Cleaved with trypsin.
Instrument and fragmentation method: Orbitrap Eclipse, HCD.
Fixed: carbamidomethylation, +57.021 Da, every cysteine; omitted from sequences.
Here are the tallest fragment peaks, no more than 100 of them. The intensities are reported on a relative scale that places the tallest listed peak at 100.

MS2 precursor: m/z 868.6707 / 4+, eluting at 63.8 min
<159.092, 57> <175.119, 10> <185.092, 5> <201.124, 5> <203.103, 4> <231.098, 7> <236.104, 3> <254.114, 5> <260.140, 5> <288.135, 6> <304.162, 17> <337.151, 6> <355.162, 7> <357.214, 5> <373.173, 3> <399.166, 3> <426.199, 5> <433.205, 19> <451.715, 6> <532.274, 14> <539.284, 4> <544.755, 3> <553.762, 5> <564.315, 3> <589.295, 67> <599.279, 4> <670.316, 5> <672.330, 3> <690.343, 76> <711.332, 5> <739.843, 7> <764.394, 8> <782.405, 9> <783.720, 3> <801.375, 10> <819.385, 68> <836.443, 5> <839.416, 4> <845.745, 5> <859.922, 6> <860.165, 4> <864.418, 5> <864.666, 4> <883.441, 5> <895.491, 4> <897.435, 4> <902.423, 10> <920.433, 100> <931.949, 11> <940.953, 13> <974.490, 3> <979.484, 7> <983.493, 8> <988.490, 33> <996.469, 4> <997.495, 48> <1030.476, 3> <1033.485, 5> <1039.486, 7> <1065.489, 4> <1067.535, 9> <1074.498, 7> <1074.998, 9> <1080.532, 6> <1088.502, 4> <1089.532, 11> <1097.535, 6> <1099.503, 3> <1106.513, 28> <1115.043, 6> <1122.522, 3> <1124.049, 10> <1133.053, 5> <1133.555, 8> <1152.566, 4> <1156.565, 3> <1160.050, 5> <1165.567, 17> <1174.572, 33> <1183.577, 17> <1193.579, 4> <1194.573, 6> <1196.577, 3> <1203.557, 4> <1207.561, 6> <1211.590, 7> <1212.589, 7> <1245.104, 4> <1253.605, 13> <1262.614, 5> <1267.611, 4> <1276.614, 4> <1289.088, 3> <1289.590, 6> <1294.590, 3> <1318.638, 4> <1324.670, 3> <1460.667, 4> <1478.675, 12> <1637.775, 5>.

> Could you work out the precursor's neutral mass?
3470.654 Da, where the mass equals 4 times (m/z − 1.00728).

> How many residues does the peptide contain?
34 residues in total.

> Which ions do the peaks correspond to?
immonium W	159.09
y1	175.12
PS internal	185.09
a2	201.12
TE-CO internal	203.10
TE internal	231.10
TW-CO internal	260.14
TW internal	288.14
y2	304.16
b3	357.21
LGDS internal	373.17
SSSH internal	399.17
PGAAE internal	426.20
y3	433.21
y8-H2O++	451.72
y4	532.27
PGAAEL internal	539.28
y9-H2O++	544.76
y9++	553.76
b6-H2O	564.32
y5	589.30
y6-H2O	672.33
y6	690.34
y13++	739.84
b8-H2O	764.39
b8	782.41
y7-H2O	801.38
y7	819.39
p-NH3++++	864.42
p-NH3++++ isotope	864.67
b9	895.49
b19++	897.44
y8-H2O	902.42
y8	920.43
b20-H2O++	931.95
b20++	940.95
b21-H2O++	988.49
b21++	997.50
y20-H2O++	1065.49
b11	1067.54
y20++	1074.50
y20++ isotope	1075.00
b23-H2O++	1080.53
y9-H2O	1088.50
b23++	1089.53
y9	1106.51
y21-NH3++	1122.52
b24-H2O++	1124.05
b24++	1133.05
b24++ isotope	1133.56
b25-H2O++	1174.57
b25++	1183.58
b13-H2O	1193.58
b13-NH3	1194.57
y10	1207.56
b13	1211.59
b13 isotope	1212.59
b26-H2O++	1267.61
b26++	1276.61
y25++	1289.09
y25++ isotope	1289.59
y11	1294.59
b27-NH3++	1318.64
b14	1324.67
y13-H2O	1460.67
y13	1478.68

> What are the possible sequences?
EVKPGAAELGDSGLASSSHSLPSSTWTETGVEER
Posterior probability: 99%
Lower-ranked matches: n/a